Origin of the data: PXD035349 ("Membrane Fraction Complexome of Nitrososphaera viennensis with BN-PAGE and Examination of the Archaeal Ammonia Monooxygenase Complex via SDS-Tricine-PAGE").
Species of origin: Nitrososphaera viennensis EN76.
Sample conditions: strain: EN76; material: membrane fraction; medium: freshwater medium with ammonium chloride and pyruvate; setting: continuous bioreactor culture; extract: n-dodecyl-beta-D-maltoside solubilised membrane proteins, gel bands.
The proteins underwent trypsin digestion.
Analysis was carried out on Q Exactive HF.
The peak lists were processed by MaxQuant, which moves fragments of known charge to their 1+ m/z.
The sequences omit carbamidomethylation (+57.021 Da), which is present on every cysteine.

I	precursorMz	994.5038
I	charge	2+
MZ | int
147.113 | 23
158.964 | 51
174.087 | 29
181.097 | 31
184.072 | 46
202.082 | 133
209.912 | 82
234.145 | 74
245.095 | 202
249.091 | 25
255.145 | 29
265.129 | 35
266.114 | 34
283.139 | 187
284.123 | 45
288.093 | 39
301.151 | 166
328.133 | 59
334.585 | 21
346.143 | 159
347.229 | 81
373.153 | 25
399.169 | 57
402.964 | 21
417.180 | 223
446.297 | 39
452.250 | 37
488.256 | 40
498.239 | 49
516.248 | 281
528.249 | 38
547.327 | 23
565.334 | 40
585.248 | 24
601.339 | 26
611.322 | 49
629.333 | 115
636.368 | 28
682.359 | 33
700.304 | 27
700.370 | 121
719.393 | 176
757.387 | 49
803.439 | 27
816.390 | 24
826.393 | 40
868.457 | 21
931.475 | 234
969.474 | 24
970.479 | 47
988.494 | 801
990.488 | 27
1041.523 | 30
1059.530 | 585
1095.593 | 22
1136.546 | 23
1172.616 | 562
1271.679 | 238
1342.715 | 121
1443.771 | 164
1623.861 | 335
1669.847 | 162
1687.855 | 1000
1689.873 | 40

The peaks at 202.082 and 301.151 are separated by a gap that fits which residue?
The gap is 99.069, which matches valine (V), residue mass 99.068.

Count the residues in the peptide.
Its length is 20 residues.

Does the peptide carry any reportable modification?
Yes. On the peptide: oxidation on M5.

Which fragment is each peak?
y1 +K 147.113 | y2 +S 234.145 | y3 +L 347.229 | y4 +V 446.297 | y7 +GSE 719.393 | y9 +PD 931.475 | y10 +G 988.494 | y11 +A 1059.530 | y12 +L 1172.616 | y13 +V 1271.679 | y14 +A 1342.715 | y15 +T 1443.771 | y17 +PM[+15.9949] 1687.855 | b2 +NS 202.082 | b3 +V 301.151 | b8 816.390 | y10-H2O 970.479 | y11-H2O 1041.523 | y17-CH4SO 1623.861 | y17-H2O 1669.847 | b2-H2O 184.072 | b3-H2O 283.139 | b3-NH3 284.123 | a2 174.087 | int(PM[+15.9949]) 245.095 | int(M[+15.9949]T) 249.091 | int(PM[+15.9949]T-H2O) 328.133 | int(PM[+15.9949]T) 346.143 | int(PM[+15.9949]TA) 417.180 | int(PM[+15.9949]TAV) 516.248 | int(PDGSEV) 585.248 | int(PM[+15.9949]TAVL) 629.333

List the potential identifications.
NSVPM[+15.9949]TAVLAGPDGSEVLSK
Match probability: 0.99

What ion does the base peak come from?
m/z: 1687.855 | Ion: y17 | Description: the last 17 residues (PMTAVLAGPDGSEVLSK), charge 1+